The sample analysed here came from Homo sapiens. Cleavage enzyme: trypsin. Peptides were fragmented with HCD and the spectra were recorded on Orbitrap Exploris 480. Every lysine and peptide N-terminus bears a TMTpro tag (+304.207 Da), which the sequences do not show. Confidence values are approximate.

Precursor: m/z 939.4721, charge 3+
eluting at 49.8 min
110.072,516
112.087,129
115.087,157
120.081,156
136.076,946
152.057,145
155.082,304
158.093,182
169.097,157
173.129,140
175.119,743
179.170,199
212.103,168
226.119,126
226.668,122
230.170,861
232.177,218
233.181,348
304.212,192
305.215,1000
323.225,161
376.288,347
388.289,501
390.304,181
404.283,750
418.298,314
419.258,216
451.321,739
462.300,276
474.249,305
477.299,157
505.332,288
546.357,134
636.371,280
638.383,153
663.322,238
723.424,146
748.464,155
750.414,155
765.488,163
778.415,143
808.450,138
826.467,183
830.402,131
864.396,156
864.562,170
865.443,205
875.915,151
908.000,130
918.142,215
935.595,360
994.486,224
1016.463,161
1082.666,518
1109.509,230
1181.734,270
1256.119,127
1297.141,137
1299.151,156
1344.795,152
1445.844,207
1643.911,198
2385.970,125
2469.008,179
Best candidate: VTMNDEDM(+15.99)DTYVFAVGTRK (99%)
Mods: oxidation on M8 | Chemical formula: C109[13C]14H196N26[15N]4O40S2 | Precursor mass error: -2.6 ppm | Protein match: PAT complex subunit CCDC47 (CCDC47, Q96A33) | Neutral mass: 2815.394 Da | Residues the ladder does not order: M8-D9, G16-T17
Interpreted peaks:
112.087: imm. R-17
120.081: imm. F
136.076: imm. Y
304.212: y2^2
305.215: cleaved tag
376.288: a1
404.283: b1
451.321: y1
505.332: b2
636.371: b3
723.424: y10^2
748.464: y4-17
750.414: b4
765.488: y4
864.562: y5
865.443: b5
918.142: prec-64^3
935.595: y6
994.486: b6
1082.666: y7
1109.509: b7
1181.734: y8
1344.795: y9
1445.844: y10
1643.911: y12-64